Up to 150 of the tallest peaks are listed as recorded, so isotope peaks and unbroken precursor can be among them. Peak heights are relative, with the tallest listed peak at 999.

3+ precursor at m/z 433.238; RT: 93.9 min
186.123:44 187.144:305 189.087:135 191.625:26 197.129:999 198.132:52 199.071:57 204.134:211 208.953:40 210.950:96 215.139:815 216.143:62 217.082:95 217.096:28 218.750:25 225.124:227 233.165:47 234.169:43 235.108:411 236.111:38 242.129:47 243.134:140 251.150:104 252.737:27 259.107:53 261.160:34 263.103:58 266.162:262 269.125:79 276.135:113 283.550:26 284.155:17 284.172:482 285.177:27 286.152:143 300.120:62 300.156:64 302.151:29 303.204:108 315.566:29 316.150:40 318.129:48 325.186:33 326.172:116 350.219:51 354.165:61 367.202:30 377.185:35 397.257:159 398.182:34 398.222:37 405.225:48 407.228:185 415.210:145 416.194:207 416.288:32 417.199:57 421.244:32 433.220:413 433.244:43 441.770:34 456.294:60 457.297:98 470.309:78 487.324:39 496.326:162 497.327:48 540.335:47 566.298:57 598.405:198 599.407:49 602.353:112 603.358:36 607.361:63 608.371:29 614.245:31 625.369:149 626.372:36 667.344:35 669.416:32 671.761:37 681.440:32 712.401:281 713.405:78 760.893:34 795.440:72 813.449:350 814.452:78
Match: ELEITSEVIHK
Match probability: 0.99
Molecular formula: C57H96N14O20
Calculated monoisotopic mass: 1296.6925 Da
Matched intensity: 41%
Backbone bonds with an ion: 7 of 10
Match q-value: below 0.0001
From protein: Pyruvate, phosphate dikinase (ppd, Q8KBV0)
Protein's organism: Chlorobaculum tepidum
Precursor neutral mass: 1296.692 Da
Assigned peaks: 215.139 = a2, 216.143 = a2 iso1, 225.124 = b2-H2O, 243.134 = b2, 266.162 = y2-H2O, 284.172 = y2, 285.177 = y2 iso1, 300.120 = int(TSE-H2O), 316.150 = int(SEV), 318.129 = int(TSE), 350.219 = int(VIH), 354.165 = b3-H2O, 397.257 = y3, 398.222 = y7-H2O++, 407.228 = y7++, 417.199 = int(TSEV), 496.326 = y4, 497.327 = y4 iso1, 607.361 = y5-H2O, 608.371 = y5-H2O iso1, 625.369 = y5, 626.372 = y5 iso1, 712.401 = y6, 713.405 = y6 iso1, 795.440 = y7-H2O, 813.449 = y7, 814.452 = y7 iso1
Apparently also in the isolation window: DFDALVGK, 2+, precursor 432.73. Ions: 204.134 = y2, 263.103 = b2, 303.204 = y3, 416.288 = y4, 487.324 = y5, 602.353 = y6

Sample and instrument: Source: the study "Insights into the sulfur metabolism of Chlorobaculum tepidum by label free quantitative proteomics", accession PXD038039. The sample material stems from Chlorobaculum tepidum TLS. Conditions of this sample: material: whole cell lysate; time: 40 hours post incubation. The digest was prepared with trypsin. Fragmentation: HCD.